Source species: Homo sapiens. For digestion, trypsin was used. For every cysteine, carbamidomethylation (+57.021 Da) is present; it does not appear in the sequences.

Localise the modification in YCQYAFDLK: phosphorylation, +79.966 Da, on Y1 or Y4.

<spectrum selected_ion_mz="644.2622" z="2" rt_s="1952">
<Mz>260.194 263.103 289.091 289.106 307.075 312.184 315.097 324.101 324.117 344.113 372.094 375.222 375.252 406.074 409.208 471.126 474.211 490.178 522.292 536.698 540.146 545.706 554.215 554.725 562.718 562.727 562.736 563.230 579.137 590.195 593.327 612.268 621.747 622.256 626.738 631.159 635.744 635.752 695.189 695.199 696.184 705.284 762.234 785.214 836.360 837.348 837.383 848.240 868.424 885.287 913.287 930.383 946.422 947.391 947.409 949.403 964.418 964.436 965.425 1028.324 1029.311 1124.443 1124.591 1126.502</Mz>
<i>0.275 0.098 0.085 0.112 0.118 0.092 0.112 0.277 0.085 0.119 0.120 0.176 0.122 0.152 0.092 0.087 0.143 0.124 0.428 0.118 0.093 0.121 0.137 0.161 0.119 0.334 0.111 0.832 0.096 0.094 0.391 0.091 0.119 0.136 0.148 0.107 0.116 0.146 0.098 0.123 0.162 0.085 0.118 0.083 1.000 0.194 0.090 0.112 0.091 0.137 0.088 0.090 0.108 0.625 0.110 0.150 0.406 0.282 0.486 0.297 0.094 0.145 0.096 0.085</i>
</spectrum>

Placement on Y4 fits y8 2+ at 562.727, y6 at 836.360 and y7 at 964.418; placement on Y1 does not. The modification is located at Y4, i.e. YCQY(ph)AFDLK.

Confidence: 0.99
Assignments:
y2	260.194
int. FD	263.103
b2	324.101
int. QY(ph)	372.094
y3	375.222
y4	522.292
y8-NH3 2+	554.215
y8 2+	562.727
y5	593.327
precursor-NH3 2+	635.744
b4	695.189
y6	836.360
b6	913.287
y7-NH3	947.391
y7	964.418
y7 13C	965.425
b7	1028.324
y8	1124.443